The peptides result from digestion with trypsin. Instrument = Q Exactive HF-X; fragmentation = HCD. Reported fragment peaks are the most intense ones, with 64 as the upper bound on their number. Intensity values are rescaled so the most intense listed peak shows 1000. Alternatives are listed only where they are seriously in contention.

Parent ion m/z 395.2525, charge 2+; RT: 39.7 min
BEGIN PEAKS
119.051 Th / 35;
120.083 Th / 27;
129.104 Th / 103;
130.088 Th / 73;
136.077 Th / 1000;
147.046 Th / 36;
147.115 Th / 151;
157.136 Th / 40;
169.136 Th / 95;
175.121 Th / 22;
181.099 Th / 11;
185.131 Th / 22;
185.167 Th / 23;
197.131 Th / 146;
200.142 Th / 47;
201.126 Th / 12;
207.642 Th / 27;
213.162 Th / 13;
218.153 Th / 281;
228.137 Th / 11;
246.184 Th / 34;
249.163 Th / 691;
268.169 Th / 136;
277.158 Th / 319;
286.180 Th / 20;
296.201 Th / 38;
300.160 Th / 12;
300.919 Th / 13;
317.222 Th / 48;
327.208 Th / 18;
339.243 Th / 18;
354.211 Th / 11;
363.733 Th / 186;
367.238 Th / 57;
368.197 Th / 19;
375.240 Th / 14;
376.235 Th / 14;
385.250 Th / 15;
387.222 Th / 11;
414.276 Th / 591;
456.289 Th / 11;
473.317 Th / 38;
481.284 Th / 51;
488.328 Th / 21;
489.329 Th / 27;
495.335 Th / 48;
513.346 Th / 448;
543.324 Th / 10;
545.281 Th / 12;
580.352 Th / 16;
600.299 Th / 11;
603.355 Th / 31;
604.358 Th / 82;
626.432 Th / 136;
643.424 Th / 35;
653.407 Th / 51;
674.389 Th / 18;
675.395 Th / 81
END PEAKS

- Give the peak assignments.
  129.10	y1-H2O
130.09	y1-NH3
136.08	Y immonium
147.12	y1
169.14	internal-VP-CO
185.17	internal-LV-CO
197.13	internal-VP
200.14	y2-H2O
201.13	y2-NH3
207.64	y4++
213.16	internal-LV
218.15	y2
249.16	a2
268.17	internal-PVA
277.16	b2
296.20	internal-VPV
317.22	y3
367.24	internal-VPVA
414.28	y4
513.35	y5
626.43	y6

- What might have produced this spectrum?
  YLVPVAK (prob. 0.99)
Apparently also in the isolation window: IADLISR [z=2] - y1 175.12, b2 185.13, b3 300.16, y3 375.24, y4 488.33, y5 603.36, y6 674.39